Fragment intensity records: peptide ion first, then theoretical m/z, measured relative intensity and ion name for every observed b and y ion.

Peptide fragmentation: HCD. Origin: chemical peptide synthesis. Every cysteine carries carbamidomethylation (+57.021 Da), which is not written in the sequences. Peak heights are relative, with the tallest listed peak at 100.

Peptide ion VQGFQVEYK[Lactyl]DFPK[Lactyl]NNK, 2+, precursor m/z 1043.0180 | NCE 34
147.1128; 9 y1,
228.1343; 40 b2,
285.1557; 25 b3,
375.1987; 16 y3,
432.2242; 21 b4,
560.2827; 8 b5,
575.3148; 9 y4,
633.8037; 7 b10 2+,
672.3675; 100 y5,
819.4359; 40 y6,
934.4629; 15 y7,
1134.5790; 17 y8,
1297.6423; 18 y9,
1426.6849; 20 y10,
1525.7533; 15 y11

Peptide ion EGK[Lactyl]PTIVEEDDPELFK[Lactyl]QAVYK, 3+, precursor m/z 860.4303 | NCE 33
147.1128; 46 y1,
310.1761; 79 y2,
387.1874; 96 b3,
409.2445; 28 y3,
478.2660; 9 y7 2+,
480.2816; 40 y4,
534.8080; 8 y8 2+,
585.2878; 10 b5,
608.3402; 43 y5,
647.8557; 41 y10 2+,
698.3719; 47 b6,
797.4404; 31 b7,
808.4564; 71 y6,
926.4829; 14 b8,
955.5247; 100 y7,
1068.6088; 54 y8,
1197.6514; 26 y9,
1285.5795; 12 b11,
1294.7042; 65 y10,
1409.7311; 11 y11,
1511.6748; 9 b13,
1524.7581; 9 y12

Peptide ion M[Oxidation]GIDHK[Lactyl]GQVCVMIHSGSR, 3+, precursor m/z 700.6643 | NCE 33
175.1190; 17 y1,
205.0641; 9 b2,
272.1353; 32 y5 2+,
318.1482; 15 b3,
319.1725; 14 y3,
328.6774; 9 y6 2+,
394.1976; 8 y7 2+,
406.2045; 58 y4,
443.7318; 7 y8 2+,
478.2187; 32 b8 2+,
527.7529; 29 b9 2+,
543.2634; 100 y5,
570.2341; 9 b5,
656.3475; 78 y6,
770.3502; 16 b6,
787.3879; 92 y7,
827.3716; 13 b7,
886.4564; 50 y8,
891.9224; 5 y15 2+,
955.4302; 32 b8,
1054.4987; 26 b9

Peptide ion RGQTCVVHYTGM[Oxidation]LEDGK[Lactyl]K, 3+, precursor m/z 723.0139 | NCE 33
147.1128; 75 y1,
347.2289; 33 y2,
404.2504; 100 y3,
519.2773; 36 y4,
630.3011; 27 b11 2+,
648.3199; 12 y5,
683.8190; 10 y11 2+,
761.4039; 12 y6,
910.9064; 23 b16 2+,
965.4608; 34 y8,
1066.5085; 51 y9,
1229.5718; 32 y10,
1366.6307; 16 y11

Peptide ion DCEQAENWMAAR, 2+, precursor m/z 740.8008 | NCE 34
175.1190; 44 y1,
246.1561; 18 y2,
276.0649; 51 b2,
317.1932; 33 y3,
405.1075; 20 b3,
448.2337; 33 y4,
533.1660; 6 b4,
604.2031; 7 b5,
634.3130; 27 y5,
733.2457; 2 b6,
748.3559; 48 y6,
877.3985; 65 y7,
948.4356; 100 y8,
1033.3680; 2 b8,
1076.4941; 52 y9,
1205.5367; 44 y10